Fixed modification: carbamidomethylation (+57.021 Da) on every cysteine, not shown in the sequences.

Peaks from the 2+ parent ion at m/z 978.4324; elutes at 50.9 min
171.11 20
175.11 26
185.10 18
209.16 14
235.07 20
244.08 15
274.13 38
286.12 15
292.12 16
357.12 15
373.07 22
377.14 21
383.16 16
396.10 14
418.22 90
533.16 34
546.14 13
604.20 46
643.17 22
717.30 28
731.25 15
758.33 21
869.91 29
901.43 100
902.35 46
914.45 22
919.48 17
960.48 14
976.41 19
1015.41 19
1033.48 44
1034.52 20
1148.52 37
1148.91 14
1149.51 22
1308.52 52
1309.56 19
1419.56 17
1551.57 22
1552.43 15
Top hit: FSGLDQCDGGW(ox)LADGSVR
Confidence in the match: 90%
Competing matches: nothing close
Mods: oxidation on W11 | Molecular formula: C82H122N24O30S | Calculated mass: 1954.8479 Da | Error: +1.2 ppm | Bond coverage: 14 of 17 | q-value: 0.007 | From protein: Hyaluronan and proteoglycan link protein 2 (HAPLN2, Q9GZV7) | Residues: 284-301 | Precursor neutral mass: 1954.850 Da
Interpreted peaks: y(1) at 175.11, b(2) at 235.07, y(2) at 274.13, b(3) at 292.12, a(4) at 377.14, y(4) at 418.22, y(5) at 533.16, y(6) at 604.20, y(7) at 717.30, y(8)-H2O at 901.43, y(8)-H2O 13C at 902.35, y(8) at 919.48, y(9) at 976.41, y(10)-H2O at 1015.41, y(10) at 1033.48, y(10) 13C at 1034.52, y(11) at 1148.52, y(12) at 1308.52, y(12) 13C at 1309.56, y(13)-NH3 at 1419.56, y(14) at 1551.57, y(14) 13C at 1552.43

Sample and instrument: The sample under study is from Homo sapiens. The sample: material: post-mortem brain tissue. Digestion enzyme: trypsin. Measured on Orbitrap Fusion Lumos (HCD). Fragment m/z values are accurate only to about 0.5.